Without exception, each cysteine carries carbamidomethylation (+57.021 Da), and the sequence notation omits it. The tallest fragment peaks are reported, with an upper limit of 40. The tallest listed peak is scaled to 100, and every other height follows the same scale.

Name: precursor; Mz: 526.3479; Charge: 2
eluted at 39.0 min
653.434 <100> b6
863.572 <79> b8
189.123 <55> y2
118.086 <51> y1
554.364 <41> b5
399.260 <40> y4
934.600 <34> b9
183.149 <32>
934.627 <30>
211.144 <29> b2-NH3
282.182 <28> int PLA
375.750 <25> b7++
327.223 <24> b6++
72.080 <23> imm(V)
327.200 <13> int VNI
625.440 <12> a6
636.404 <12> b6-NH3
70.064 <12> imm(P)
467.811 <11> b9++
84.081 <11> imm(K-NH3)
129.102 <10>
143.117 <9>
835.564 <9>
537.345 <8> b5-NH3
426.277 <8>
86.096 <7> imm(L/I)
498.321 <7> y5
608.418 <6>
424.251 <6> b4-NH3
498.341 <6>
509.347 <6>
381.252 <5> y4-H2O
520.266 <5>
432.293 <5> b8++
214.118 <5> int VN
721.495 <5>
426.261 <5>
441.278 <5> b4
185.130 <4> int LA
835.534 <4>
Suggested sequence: KVVNIVPLAV, probability 0.99
PTMs: none
Theoretical neutral mass: 1050.6801 Da
Error: +1.1 ppm
Intensity explained: 83%
Backbone bonds with an ion: 6 of 9
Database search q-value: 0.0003
Source protein: Large ribosomal subunit protein bL27 (rpmA, A0A2U8NT41)
Position in protein: 76-85
Species: Streptomyces globisporus
Precursor neutral mass: 1050.681 Da

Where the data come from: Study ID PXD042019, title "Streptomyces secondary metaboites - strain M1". In terms of species, the sample is from Streptomyces globisporus. A Streptomyces globisporus isolate (strain M1) from the rhizosphere of a traditional medicinal plant was characterised as a source of antimicrobial secondary metabolites. Its intracellular proteome from mycelium of a three-day broth culture was profiled by a single label-free shotgun proteomics run. The proteins were cleaved with trypsin. The instrument in this experiment was TripleTOF 5600.